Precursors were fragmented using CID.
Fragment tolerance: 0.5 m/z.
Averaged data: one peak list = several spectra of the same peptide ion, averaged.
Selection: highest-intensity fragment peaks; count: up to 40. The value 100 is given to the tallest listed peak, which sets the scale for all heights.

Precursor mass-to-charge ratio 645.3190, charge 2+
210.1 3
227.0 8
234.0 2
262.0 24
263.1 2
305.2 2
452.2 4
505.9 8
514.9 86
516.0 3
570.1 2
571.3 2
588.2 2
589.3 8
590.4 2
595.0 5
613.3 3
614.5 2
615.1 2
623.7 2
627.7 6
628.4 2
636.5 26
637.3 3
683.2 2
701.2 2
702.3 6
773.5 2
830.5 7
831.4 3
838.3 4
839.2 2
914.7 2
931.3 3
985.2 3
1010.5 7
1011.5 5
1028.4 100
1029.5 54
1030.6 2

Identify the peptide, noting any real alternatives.
* TC(cam)PTGAIHFGTK [confident, 99%]

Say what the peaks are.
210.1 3 unassigned
227.0 8 unassigned
234.0 2 a2
262.0 24 b2
263.1 2 unassigned
305.2 2 y3
452.2 4 y4
505.9 8 y10-H2O^2
514.9 86 y10^2
516.0 3 unassigned
570.1 2 b6-H2O
571.3 2 unassigned
588.2 2 b6
589.3 8 y5
590.4 2 y5 M+1
595.0 5 y11^2
613.3 3 unassigned
614.5 2 unassigned
615.1 2 unassigned
623.7 2 unassigned
627.7 6 unassigned
628.4 2 unassigned
636.5 26 parent-H2O^2
637.3 3 unassigned
683.2 2 b7-H2O
701.2 2 b7
702.3 6 y6
773.5 2 y7
830.5 7 y8
831.4 3 y8 M+1
838.3 4 b8
839.2 2 b8 M+1
914.7 2 unassigned
931.3 3 y9
985.2 3 b9
1010.5 7 y10-H2O
1011.5 5 unassigned
1028.4 100 y10
1029.5 54 y10 M+1
1030.6 2 unassigned

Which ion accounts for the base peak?
m/z 1028.4 is y10: the last 10 residues (PTGAIHFGTK), charge 1+.